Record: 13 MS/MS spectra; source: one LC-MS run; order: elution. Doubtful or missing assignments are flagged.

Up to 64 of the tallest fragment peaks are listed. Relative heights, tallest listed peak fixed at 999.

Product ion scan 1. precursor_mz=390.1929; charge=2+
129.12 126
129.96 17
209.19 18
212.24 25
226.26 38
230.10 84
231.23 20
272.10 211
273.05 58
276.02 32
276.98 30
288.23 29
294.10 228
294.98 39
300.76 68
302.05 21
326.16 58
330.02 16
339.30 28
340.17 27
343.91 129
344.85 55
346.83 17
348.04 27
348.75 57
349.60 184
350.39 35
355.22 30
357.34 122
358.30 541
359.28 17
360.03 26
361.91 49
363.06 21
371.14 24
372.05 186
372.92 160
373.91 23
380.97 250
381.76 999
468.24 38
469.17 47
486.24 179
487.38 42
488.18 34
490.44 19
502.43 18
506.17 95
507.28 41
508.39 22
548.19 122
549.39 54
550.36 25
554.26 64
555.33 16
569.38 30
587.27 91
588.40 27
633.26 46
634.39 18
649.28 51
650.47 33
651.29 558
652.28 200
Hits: no peptide assigned

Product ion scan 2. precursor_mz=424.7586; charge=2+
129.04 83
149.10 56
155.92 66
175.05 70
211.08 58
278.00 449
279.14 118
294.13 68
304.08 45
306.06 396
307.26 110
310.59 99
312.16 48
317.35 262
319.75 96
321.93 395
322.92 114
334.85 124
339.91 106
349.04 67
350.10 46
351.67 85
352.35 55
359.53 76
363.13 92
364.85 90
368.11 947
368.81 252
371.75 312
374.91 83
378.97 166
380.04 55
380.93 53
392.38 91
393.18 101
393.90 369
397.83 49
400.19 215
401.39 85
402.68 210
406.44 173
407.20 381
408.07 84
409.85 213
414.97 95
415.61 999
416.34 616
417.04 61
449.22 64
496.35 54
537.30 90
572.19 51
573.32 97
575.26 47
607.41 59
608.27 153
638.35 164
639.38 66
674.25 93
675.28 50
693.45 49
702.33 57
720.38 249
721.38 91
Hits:
  IPTHPKR	low, 55%
Marked peaks:
175.05	y1
211.08	b2
294.13	b3-H2O
312.16	b3
319.75	y5++
368.11	y6++
400.19	y3
415.61	prec-H2O++
449.22	b4
537.30	y4
638.35	y5
639.38	y5 M+1
674.25	b6
675.28	b6 M+1

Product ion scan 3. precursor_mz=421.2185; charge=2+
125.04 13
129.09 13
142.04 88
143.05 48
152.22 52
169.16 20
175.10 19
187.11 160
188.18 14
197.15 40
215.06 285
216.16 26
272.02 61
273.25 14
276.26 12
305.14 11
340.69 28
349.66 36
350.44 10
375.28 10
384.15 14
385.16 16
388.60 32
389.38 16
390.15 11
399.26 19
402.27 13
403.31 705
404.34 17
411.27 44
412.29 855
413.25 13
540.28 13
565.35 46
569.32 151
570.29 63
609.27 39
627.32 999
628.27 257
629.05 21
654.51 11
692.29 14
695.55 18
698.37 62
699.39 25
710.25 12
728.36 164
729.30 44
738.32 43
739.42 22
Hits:
  LTSEYTK	fairly high, 90%
Modified residues: none; Calculated monoisotopic mass: 840.4229 Da
Marked peaks:
187.11	a2
197.15	b2-H2O
215.06	b2
411.27	y3
412.29	prec-H2O++
609.27	y5-H2O
627.32	y5
628.27	y5 M+1
728.36	y6
729.30	y6 M+1

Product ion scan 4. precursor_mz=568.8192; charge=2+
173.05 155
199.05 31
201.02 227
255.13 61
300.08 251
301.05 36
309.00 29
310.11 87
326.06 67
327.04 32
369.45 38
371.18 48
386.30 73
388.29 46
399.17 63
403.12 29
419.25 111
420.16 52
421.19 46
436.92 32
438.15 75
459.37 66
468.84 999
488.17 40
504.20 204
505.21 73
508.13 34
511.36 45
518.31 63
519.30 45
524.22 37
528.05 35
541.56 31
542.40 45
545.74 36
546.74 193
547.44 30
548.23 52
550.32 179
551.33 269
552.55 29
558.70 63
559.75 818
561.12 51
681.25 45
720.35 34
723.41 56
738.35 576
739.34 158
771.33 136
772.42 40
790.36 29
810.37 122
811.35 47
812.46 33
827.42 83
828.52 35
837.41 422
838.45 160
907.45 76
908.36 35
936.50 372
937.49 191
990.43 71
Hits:
  TVVVGDKQYK	high, 99%
Modified residues: none; Calculated monoisotopic mass: 1135.6237 Da
Marked peaks:
173.05	a2
201.02	b2
300.08	b3
310.11	y2
371.18	a4
399.17	b4
419.25	y7++
438.15	y3
468.84	y8++
518.31	y9++
548.23	y4-H2O
559.75	prec-H2O++
720.35	y6-H2O
738.35	y6
739.34	y6 M+1
810.37	b8-NH3
811.35	b8-NH3 M+1
827.42	b8
828.52	b8 M+1
837.41	y7
838.45	y7 M+1
936.50	y8
937.49	y8 M+1
990.43	b9

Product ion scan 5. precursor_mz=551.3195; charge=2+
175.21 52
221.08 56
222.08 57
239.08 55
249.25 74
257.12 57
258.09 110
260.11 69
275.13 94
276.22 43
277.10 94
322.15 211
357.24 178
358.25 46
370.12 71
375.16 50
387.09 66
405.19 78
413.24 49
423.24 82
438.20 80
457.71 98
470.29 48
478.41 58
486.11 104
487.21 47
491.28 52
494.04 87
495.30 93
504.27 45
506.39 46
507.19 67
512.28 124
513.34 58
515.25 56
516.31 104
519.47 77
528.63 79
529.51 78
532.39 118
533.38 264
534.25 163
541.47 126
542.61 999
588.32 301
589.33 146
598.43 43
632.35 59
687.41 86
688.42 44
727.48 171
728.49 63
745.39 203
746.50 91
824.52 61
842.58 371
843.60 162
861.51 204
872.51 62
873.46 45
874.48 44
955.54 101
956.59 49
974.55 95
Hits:
  MKDEKIPLK	high, 99%
Modified residues: none; Calculated monoisotopic mass: 1100.6264 Da
Marked peaks:
357.24	y3
375.16	b3
470.29	y4
486.11	b4-H2O or y8++
504.27	b4
542.61	prec-H2O++
598.43	y5
632.35	b5
727.48	y6
745.39	b6
746.50	b6 M+1
842.58	y7
843.60	y7 M+1
955.54	b8
956.59	b8 M+1

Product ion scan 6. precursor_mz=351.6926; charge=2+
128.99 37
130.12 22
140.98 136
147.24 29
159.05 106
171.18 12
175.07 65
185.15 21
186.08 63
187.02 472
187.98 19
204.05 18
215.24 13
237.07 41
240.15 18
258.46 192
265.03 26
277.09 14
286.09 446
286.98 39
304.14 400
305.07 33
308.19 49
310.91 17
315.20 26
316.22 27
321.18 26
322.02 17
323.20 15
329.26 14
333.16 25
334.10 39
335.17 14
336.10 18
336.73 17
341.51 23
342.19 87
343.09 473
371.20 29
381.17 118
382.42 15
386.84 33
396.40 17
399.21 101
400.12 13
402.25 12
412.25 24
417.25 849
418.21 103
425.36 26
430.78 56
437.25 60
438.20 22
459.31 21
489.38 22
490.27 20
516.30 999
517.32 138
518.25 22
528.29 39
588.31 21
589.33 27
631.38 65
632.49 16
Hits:
  ADGLAAGK	low, 40%
Marked peaks:
147.24	y1
159.05	a2
186.08	y2-H2O
187.02	b2
343.09	prec-H2O++
459.31	y5
516.30	y6
517.32	y6 M+1
631.38	y7
632.49	y7 M+1

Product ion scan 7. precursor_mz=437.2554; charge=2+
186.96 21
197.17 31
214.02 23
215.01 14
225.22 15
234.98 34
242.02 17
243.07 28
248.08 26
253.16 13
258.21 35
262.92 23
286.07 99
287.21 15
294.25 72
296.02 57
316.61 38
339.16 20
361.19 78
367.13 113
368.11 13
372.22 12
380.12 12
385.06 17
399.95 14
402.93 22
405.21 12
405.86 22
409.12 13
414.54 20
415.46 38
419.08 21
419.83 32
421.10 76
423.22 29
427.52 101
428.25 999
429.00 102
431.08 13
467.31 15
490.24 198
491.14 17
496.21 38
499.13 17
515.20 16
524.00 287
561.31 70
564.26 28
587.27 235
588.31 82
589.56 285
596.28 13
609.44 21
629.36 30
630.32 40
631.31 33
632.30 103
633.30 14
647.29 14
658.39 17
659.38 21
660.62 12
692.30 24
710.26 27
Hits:
  QIAAEITK	fairly high, 85%
Modified residues: none; Calculated monoisotopic mass: 872.4967 Da
Marked peaks:
214.02	a2
248.08	y2
296.02	b3-NH3
361.19	y3
367.13	b4-NH3
368.11	b4-NH3 M+1
428.25	prec-H2O++
490.24	y4
491.14	y4 M+1
496.21	b5-NH3
561.31	y5
632.30	y6
633.30	y6 M+1
710.26	b7-NH3

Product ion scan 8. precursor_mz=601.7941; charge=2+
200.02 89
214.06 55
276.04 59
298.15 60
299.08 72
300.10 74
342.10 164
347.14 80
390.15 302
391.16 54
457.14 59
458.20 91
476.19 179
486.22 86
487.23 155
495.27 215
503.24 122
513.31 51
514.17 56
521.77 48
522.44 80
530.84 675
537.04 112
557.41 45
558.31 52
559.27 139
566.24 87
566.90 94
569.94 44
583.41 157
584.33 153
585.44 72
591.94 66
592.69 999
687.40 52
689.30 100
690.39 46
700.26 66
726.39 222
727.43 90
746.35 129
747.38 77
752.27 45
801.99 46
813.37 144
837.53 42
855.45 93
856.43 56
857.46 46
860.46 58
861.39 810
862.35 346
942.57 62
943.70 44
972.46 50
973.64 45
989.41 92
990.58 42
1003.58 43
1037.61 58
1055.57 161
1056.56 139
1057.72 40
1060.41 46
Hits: not identified

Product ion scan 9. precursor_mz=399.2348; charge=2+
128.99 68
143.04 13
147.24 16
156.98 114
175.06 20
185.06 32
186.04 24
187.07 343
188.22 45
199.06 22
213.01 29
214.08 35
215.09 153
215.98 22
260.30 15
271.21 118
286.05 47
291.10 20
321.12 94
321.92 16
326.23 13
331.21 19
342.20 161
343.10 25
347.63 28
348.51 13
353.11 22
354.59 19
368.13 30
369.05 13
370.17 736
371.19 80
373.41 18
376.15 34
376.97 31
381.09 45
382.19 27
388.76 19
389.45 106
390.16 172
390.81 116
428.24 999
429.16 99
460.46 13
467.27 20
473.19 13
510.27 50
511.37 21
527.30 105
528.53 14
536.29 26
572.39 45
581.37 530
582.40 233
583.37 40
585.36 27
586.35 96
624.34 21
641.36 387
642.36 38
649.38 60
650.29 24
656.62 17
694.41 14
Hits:
  GVNVPGVR	fairly high, 90%
Modified residues: none; Calculated monoisotopic mass: 796.4555 Da
Marked peaks:
128.99	a2
156.98	b2
175.06	y1
215.09	y4++
271.21	b3
321.12	y6++
331.21	y3
342.20	a4
353.11	b4-NH3
370.17	b4
371.19	b4 M+1
390.16	prec-H2O++
428.24	y4
429.16	y4 M+1
467.27	b5
510.27	y5-NH3
511.37	y5-NH3 M+1
527.30	y5
624.34	y6-NH3
641.36	y6
642.36	y6 M+1

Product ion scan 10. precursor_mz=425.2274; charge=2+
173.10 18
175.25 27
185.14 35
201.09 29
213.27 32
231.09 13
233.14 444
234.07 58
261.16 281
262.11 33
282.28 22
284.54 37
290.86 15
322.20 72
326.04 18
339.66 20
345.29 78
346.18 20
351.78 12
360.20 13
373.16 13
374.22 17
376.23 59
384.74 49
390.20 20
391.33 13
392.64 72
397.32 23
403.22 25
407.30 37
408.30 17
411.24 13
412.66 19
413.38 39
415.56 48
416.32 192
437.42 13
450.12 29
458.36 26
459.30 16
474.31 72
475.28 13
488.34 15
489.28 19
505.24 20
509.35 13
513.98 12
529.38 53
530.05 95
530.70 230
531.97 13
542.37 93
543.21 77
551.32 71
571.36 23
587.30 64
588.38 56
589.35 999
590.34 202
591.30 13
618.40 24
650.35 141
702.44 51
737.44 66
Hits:
  LFDEIGR	medium, 70%
Marked peaks:
175.25	y1
233.14	a2
261.16	b2
345.29	y3
376.23	b3
416.32	prec-H2O++
474.31	y4
475.28	y4 M+1
571.36	y5-H2O
589.35	y5
590.34	y5 M+1
618.40	b5

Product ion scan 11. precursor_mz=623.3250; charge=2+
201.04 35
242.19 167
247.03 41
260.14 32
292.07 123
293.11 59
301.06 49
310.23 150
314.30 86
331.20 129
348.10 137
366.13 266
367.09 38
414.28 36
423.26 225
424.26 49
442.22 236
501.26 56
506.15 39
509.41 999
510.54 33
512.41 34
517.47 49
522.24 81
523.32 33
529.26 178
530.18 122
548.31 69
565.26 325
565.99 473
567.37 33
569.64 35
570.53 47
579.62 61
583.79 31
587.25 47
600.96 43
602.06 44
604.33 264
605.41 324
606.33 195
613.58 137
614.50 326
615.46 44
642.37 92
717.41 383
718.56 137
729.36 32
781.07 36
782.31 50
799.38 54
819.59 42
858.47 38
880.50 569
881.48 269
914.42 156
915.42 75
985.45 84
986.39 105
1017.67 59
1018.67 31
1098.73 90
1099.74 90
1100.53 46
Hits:
  DLHYLSEQLK	high, 99%
Modified residues: none; Calculated monoisotopic mass: 1244.6401 Da
Marked peaks:
201.04	a2
242.19	y2-H2O
260.14	y2
348.10	b3-H2O
366.13	b3
367.09	b3 M+1
501.26	a4
509.41	y8++
529.26	b4
565.99	y9++
587.25	y5-NH3
604.33	y5
614.50	prec-H2O++
642.37	b5
717.41	y6
718.56	y6 M+1
729.36	b6
858.47	b7
880.50	y7
881.48	y7 M+1
986.39	b8
1017.67	y8
1018.67	y8 M+1

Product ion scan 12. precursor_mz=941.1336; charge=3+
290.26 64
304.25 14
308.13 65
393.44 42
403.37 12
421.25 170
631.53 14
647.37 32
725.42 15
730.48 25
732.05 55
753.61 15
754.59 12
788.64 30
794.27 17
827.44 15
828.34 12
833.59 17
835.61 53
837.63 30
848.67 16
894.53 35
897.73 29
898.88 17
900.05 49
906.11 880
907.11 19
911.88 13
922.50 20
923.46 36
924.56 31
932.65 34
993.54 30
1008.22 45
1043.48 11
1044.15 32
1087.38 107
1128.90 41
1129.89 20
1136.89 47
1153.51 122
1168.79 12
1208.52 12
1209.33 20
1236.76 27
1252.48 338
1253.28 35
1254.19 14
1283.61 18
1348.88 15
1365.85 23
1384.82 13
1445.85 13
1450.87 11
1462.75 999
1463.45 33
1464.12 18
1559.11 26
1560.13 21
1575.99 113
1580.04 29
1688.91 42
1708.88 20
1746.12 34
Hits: no confident match

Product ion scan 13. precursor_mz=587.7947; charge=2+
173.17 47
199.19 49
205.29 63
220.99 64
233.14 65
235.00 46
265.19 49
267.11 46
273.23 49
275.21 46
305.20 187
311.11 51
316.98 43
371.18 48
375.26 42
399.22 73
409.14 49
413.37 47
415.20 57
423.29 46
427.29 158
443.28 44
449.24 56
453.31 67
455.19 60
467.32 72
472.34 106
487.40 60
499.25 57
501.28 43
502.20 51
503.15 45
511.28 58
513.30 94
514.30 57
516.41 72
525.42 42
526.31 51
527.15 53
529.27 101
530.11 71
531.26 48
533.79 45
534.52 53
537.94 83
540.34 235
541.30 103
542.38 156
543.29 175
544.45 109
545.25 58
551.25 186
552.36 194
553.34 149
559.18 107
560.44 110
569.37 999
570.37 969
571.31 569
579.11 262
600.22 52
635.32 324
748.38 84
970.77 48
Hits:
  (pyro)-QMALLPYVAGE	low, 50%
Marked peaks:
375.26	y4
399.22	a4
409.14	b4-H2O
427.29	b4
540.34	b5
541.30	b5 M+1
579.11	prec-H2O++
635.32	y6
748.38	y7

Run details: This sample is of Thermaerobacillus caldiproteolyticus origin. Sample details: strain: 1A02591; material: culture supernatant (secretome); medium: casein medium (0.3% casein, 0.2% yeast extract, artificial seawater, pH 7.5); time: 12 h growth at 55°C; extract: TCA/acetone precipitated proteins, trypsin digest; genome: JAEILW000000000. The protease here was trypsin. Fragmentation by CID; spectra measured on LTQ Orbitrap Elite. Expect fragment mass errors of up to 0.5 m/z.